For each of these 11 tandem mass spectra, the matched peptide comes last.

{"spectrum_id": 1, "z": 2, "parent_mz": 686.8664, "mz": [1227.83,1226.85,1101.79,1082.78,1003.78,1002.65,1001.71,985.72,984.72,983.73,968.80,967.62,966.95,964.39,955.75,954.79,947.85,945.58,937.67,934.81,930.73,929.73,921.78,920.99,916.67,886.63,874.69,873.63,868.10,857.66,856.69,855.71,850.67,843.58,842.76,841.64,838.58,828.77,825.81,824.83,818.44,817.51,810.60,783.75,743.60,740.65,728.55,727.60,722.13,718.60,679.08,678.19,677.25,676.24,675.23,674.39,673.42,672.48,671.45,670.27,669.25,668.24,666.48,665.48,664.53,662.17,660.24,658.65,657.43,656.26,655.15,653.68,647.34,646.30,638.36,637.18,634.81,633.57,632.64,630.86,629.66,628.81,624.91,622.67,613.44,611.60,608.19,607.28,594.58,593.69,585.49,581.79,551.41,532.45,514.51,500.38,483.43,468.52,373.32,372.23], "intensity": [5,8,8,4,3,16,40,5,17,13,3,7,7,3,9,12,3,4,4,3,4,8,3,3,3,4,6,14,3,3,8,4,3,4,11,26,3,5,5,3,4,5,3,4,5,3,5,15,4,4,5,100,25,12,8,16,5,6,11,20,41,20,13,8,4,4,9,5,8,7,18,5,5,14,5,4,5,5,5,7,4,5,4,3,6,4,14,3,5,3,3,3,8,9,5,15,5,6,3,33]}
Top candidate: GTLM(ox)INGGIQPQK
Confidence: 99%
Peaks accounted for: 678.19 -> precursor-H2O++ | 1001.71 -> b10+ | 372.23 -> y3+ | 841.64 -> y8+ | 984.72 -> b10-NH3+ | 1002.65 -> b10+ isotope | 500.38 -> y4+ | 727.60 -> y7+ | 608.19 -> y11++ | 646.30 -> b6+ | 873.63 -> b9+ | 983.73 -> b10-H2O+ | 954.79 -> y9+ | 842.76 -> y8+ isotope | 532.45 -> b5+ | 856.69 -> b9-NH3+ | 1101.79 -> y10+ | 1226.85 -> b12+ | 613.44 -> y5+ | 874.69 -> b9+ isotope | 483.43 -> y4-NH3+ | 743.60 -> b8-NH3+ | 514.51 -> b5-H2O+ | 647.34 -> b6+ isotope | 985.72 -> b10-NH3+ isotope | 1227.83 -> b12+ isotope | 728.55 -> y7+ isotope | 937.67 -> y9-NH3+ | 857.66 -> b9-NH3+ isotope | 373.32 -> y3+ isotope

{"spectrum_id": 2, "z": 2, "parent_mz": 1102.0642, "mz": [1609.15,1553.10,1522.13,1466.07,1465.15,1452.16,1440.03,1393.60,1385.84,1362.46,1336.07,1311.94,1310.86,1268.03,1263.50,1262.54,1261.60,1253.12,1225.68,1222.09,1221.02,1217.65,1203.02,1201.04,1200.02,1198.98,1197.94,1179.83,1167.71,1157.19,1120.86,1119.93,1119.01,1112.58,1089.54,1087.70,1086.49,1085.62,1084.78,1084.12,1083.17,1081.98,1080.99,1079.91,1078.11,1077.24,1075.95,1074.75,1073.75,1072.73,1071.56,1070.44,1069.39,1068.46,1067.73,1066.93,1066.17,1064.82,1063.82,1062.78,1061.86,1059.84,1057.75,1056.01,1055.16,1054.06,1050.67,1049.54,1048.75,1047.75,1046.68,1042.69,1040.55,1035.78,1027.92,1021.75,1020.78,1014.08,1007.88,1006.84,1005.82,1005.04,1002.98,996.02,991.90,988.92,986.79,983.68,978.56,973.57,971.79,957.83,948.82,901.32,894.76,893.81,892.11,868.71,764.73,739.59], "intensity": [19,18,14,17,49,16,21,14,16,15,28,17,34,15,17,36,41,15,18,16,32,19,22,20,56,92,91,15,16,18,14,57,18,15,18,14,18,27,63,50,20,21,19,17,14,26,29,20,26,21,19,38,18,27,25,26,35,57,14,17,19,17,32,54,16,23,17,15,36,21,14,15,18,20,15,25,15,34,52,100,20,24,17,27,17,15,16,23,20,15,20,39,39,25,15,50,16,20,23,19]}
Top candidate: LSHSLLLEILTDEGSGTM(ox)ITG
Confidence: 99%
Peaks accounted for: 1006.84 -> b9+ | 1197.94 -> y12+ | 1084.78 -> y11+ | 1064.82 -> b20++ | 1119.93 -> b10+ | 1007.88 -> b9+ isotope | 893.81 -> b8+ | 1465.15 -> b13+ | 957.83 -> b18++ | 1310.86 -> y13+ | 1221.02 -> b11+ | 1336.07 -> b12+ | 1085.62 -> y11+ isotope | 983.68 -> y10+ | 764.73 -> b7+ | 1203.02 -> b11-H2O+ | 1440.03 -> y14+ | 868.71 -> y9+ | 739.59 -> y8+ | 1609.15 -> b15+ | 1553.10 -> y15+ | 1466.07 -> b13+ isotope | 1311.94 -> y13+ isotope | 1222.09 -> b11+ isotope | 1179.83 -> y12-H2O+ | 988.92 -> b9-H2O+ | 894.76 -> b8+ isotope | 1522.13 -> b14+ | 1120.86 -> b10+ isotope

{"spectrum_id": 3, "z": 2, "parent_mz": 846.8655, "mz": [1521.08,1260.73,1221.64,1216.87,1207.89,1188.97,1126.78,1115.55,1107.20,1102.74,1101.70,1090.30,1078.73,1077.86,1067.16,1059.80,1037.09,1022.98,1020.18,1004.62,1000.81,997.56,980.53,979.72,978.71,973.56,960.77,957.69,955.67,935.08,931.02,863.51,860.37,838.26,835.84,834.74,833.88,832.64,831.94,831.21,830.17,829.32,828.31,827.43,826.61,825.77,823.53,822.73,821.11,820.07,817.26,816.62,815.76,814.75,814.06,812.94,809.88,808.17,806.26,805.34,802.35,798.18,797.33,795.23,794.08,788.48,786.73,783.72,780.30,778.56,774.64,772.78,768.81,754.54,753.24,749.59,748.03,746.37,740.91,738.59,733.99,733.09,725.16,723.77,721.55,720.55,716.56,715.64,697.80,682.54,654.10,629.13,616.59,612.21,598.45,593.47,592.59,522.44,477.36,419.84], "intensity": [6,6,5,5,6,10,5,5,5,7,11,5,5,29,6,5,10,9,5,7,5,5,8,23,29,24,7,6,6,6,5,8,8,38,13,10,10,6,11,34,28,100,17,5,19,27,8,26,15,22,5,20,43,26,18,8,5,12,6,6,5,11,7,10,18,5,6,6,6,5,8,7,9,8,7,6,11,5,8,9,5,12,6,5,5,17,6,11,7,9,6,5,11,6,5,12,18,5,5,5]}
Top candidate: VEEEEVEEQDSTNR
Confidence: 99%
Peaks accounted for: 838.26 -> precursor-H2O++ | 978.71 -> y8+ | 1077.86 -> y9+ | 973.56 -> b8+ | 592.59 -> y5+ | 720.55 -> y6+ | 733.09 -> y12++ | 715.64 -> b6+ | 1101.70 -> b9+ | 616.59 -> b5+ | 1102.74 -> b9+ isotope | 960.77 -> y8-H2O+ | 955.67 -> b8-H2O+ | 716.56 -> b6+ isotope | 832.64 -> y7-NH3+ | 1078.73 -> y9+ isotope | 598.45 -> b5-H2O+ | 1216.87 -> b10+ | 1059.80 -> y9-H2O+ | 721.55 -> y6+ isotope | 477.36 -> y4+

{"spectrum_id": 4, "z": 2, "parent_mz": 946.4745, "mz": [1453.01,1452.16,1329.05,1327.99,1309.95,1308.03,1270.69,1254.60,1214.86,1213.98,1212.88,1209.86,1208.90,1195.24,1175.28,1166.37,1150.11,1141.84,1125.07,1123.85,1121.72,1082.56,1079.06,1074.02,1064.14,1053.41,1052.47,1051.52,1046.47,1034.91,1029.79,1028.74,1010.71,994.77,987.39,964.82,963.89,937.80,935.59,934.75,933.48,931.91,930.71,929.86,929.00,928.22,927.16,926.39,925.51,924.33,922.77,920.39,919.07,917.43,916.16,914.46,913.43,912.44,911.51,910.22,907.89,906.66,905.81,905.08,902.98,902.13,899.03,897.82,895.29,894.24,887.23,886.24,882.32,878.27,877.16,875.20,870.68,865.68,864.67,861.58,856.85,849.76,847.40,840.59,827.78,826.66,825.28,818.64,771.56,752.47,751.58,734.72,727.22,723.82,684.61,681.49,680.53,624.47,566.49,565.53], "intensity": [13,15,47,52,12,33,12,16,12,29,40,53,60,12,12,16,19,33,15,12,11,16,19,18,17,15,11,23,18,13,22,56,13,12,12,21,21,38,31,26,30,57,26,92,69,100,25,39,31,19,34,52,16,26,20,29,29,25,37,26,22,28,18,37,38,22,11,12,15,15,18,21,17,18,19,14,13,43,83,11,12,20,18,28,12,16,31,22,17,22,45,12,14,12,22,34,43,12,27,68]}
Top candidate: AQEQQVSSAVLADPGYTK
Confidence: 99%
Peaks accounted for: 864.67 -> y8+ | 565.53 -> y5+ | 1208.90 -> y12+ | 1028.74 -> b10+ | 1209.86 -> y12+ isotope | 1327.99 -> b13+ | 1329.05 -> b13+ isotope | 751.58 -> y7+ | 865.68 -> y8+ isotope | 680.53 -> y6+ | 1212.88 -> b12+ | 937.80 -> precursor-H2O++ | 1141.84 -> b11+ | 1308.03 -> y13+ | 1213.98 -> b12+ isotope | 840.59 -> b8-H2O+ | 566.49 -> y5+ isotope | 1029.79 -> b10+ isotope | 684.61 -> b6+ | 752.47 -> y7+ isotope | 963.89 -> y9+ | 847.40 -> y16++ | 771.56 -> b7+ | 1010.71 -> b10-H2O+ | 1034.91 -> y10+ | 1121.72 -> y11+

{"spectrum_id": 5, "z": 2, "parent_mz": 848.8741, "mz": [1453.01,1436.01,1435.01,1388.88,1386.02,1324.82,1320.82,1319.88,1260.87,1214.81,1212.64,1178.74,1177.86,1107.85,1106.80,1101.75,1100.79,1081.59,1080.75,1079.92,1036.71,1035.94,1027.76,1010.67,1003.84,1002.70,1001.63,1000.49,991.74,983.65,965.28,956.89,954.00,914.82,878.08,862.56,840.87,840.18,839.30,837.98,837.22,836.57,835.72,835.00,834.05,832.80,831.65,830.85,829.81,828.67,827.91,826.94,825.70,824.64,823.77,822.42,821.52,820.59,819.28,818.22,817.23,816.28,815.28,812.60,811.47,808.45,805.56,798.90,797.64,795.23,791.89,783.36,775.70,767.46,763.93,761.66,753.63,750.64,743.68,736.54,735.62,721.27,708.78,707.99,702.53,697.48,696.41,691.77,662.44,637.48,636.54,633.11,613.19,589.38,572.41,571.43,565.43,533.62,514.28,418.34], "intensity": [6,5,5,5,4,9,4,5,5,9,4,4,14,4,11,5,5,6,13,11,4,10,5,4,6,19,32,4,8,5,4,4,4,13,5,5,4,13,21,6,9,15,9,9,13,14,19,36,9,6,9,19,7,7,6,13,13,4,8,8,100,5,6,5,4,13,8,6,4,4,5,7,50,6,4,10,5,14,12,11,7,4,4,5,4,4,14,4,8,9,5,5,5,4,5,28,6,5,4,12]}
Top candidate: FPGAM(ox)ADETVEEDAAK
Confidence: 99%
Peaks accounted for: 817.23 -> b8-H2O+ | 775.70 -> y15++ | 818.22 -> b8-H2O+ isotope | 662.44 -> y6+ | 862.56 -> y8+

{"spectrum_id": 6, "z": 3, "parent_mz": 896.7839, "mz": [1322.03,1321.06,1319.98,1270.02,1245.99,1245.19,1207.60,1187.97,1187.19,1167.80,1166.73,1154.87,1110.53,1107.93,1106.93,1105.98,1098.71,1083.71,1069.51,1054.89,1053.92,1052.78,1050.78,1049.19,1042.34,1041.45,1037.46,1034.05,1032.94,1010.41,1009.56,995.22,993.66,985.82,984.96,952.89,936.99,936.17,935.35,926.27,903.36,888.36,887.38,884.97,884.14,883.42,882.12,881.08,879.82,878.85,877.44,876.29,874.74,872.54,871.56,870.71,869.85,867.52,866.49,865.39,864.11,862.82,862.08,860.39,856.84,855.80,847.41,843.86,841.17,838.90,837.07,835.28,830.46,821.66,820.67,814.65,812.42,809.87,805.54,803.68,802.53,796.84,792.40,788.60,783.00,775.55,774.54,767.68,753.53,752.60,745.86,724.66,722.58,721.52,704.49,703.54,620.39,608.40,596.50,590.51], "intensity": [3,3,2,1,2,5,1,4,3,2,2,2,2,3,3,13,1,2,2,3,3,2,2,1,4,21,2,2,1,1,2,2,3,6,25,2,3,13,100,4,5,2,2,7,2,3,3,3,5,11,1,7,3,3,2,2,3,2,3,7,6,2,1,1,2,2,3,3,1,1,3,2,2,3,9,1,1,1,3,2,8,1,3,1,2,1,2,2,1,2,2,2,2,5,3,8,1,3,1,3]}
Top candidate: SLDYELVPVNM(ox)AAGEHKDPQFLAK
Confidence: 99%
Peaks accounted for: 935.35 -> y17++ | 984.96 -> y18++ or b18-H2O++ | 1041.45 -> y19++ | 1105.98 -> y20++ or b20++ | 820.67 -> b7+ | 721.52 -> b6+ | 837.07 -> y15++ | 821.66 -> b7+ isotope | 608.40 -> b5+ | 722.58 -> b6+ isotope

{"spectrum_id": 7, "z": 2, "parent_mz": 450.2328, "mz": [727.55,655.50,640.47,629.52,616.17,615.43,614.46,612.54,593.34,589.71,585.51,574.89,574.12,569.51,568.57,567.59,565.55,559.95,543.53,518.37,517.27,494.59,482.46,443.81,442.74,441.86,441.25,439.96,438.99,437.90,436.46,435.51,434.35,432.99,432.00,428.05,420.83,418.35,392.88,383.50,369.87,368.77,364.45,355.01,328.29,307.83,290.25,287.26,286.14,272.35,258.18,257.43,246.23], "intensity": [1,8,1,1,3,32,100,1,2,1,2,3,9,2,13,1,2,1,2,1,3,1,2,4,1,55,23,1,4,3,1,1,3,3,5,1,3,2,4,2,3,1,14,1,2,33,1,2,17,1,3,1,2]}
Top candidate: GDIPVQDR
Confidence: 99%
Peaks accounted for: 614.46 -> y5+ | 307.83 -> y5++ | 615.43 -> y5+ isotope | 441.25 -> precursor-H2O++ | 286.14 -> b3+ | 364.45 -> y6++ | 517.27 -> y4+ | 258.18 -> a3+ | 418.35 -> y3+ | 518.37 -> y4+ isotope

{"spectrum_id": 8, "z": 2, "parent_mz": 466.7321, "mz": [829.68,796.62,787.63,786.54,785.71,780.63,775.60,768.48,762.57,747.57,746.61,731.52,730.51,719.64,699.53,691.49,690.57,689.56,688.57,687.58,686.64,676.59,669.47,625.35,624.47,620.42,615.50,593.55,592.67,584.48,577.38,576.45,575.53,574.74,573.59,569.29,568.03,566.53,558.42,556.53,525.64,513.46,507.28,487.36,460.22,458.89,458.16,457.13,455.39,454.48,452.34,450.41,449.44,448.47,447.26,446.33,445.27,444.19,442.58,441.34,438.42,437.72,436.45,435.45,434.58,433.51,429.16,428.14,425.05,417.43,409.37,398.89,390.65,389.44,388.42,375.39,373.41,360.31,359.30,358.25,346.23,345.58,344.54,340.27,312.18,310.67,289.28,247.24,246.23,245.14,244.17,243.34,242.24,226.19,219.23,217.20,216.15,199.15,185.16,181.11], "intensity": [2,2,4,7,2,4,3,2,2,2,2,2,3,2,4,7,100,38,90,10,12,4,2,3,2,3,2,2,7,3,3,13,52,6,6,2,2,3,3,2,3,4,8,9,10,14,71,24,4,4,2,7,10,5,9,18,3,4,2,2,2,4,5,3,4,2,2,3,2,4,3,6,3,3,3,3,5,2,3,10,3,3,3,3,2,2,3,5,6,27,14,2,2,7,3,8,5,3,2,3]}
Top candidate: DELEAEVK
Confidence: 99%
Peaks accounted for: 688.57 -> y6+ | 458.16 -> precursor-H2O++ | 575.53 -> y5+ | 689.56 -> y6+ isotope | 245.14 -> b2+ | 446.33 -> y4+ | 576.45 -> y5+ isotope | 358.25 -> b3+ | 487.36 -> b4+ | 217.20 -> a2+ | 786.54 -> b7+ | 787.63 -> b7+ isotope | 359.30 -> b3+ isotope | 340.27 -> b3-H2O+ | 375.39 -> y3+

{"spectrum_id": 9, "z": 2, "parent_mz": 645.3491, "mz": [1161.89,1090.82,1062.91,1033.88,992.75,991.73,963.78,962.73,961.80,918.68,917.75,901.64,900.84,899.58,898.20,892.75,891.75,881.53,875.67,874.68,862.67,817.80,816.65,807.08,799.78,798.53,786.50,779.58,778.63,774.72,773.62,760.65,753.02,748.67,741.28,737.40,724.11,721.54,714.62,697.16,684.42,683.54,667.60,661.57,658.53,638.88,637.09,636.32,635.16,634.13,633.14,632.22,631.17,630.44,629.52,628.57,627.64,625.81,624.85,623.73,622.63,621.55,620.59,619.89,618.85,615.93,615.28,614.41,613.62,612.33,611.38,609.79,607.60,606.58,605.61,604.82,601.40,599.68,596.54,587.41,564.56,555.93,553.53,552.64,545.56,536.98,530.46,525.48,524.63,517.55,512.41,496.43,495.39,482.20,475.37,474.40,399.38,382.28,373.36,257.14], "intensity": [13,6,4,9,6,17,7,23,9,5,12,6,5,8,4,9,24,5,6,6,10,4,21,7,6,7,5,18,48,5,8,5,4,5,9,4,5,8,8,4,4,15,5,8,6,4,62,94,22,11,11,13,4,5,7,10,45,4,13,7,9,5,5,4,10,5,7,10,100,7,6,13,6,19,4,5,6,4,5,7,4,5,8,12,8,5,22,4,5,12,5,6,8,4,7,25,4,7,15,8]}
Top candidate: ANAAALGDALM(ox)KK
Confidence: 99%
Peaks accounted for: 636.32 -> precursor-H2O++ | 778.63 -> y7+ | 891.75 -> y8+ | 962.73 -> y9+ | 606.58 -> y5+ | 779.58 -> y7+ isotope | 517.55 -> y4-H2O+ or y10++ | 892.75 -> y8+ isotope | 1033.88 -> y10+ | 495.39 -> b6-NH3+ | 721.54 -> y6+ | 382.28 -> b5-NH3+ | 963.78 -> y9+ isotope | 874.68 -> y8-NH3+ | 607.60 -> y5+ isotope | 760.65 -> y7-H2O+ | 512.41 -> b6+ | 399.38 -> b5+

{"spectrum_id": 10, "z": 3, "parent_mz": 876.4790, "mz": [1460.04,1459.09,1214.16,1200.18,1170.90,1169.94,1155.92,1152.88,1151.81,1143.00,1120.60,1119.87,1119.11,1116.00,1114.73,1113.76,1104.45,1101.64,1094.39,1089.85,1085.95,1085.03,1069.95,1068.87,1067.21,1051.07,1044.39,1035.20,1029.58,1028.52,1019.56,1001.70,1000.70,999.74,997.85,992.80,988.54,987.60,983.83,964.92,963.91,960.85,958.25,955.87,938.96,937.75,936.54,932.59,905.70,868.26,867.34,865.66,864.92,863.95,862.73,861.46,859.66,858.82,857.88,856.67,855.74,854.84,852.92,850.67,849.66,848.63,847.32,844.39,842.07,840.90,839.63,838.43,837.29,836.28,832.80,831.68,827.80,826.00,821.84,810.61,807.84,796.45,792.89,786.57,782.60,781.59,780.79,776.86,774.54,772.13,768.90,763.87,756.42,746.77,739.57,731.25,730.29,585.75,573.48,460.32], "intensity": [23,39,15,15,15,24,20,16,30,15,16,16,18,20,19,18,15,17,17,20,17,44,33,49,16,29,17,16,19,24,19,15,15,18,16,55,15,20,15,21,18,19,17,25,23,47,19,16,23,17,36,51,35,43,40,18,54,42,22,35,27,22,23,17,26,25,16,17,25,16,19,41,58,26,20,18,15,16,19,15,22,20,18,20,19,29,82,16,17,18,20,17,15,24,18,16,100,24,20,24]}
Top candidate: LSVAASEVVVLTPANFDEIVLDPTK
Confidence: 90%
Peaks accounted for: 730.29 -> y13++ | 780.79 -> y14++ | 837.29 -> y15++ | 1068.87 -> b11+ | 937.75 -> b10-H2O+ | 1085.03 -> b21++ | 1459.09 -> y13+ | 856.67 -> b9+ | 1069.95 -> b11+ isotope | 955.87 -> b10+ | 460.32 -> y4+ | 585.75 -> b12++ | 1028.52 -> b20++ | 1169.94 -> b12+ | 1460.04 -> y13+ isotope | 573.48 -> y5+ | 1170.90 -> b12+ isotope

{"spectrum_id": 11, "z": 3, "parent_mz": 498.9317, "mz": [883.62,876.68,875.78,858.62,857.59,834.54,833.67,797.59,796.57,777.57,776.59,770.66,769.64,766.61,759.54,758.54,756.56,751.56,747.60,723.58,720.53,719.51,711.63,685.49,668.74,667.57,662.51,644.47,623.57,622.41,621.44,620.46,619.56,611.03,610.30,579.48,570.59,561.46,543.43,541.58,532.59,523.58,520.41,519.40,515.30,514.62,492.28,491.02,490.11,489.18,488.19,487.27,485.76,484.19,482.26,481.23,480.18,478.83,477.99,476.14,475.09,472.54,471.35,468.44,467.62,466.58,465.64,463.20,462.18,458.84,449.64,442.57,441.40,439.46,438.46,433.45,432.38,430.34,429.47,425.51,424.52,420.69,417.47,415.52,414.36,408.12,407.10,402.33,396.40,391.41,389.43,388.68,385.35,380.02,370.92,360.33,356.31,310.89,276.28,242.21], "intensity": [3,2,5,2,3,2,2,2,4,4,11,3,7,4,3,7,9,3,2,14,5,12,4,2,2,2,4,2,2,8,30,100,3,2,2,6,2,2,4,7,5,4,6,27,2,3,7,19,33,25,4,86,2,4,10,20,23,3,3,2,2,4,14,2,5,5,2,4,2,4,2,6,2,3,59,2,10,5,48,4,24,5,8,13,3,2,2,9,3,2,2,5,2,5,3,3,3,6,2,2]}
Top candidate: EKGVFTNVTSPSTK
Confidence: 99%
Peaks accounted for: 620.46 -> y6+ | 438.46 -> b8++ | 429.47 -> b8-H2O++ | 621.44 -> y6+ isotope | 519.40 -> y5+ | 489.18 -> b9++ | 719.51 -> y7+ | 776.59 -> b7+ | 432.38 -> y4+ | 417.47 -> y8++ | 520.41 -> y5+ isotope | 720.53 -> y7+ isotope | 777.57 -> b7+ isotope | 662.51 -> b6+ | 543.43 -> b5-H2O+ | 644.47 -> b6-H2O+ | 433.45 -> y4+ isotope | 561.46 -> b5+

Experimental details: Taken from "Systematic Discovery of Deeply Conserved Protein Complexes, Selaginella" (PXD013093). Taxon: Selaginella moellendorffii. The protease used was trypsin. For these measurements the instrument was Orbitrap Fusion Lumos. Fragment tolerance: 0.5 m/z.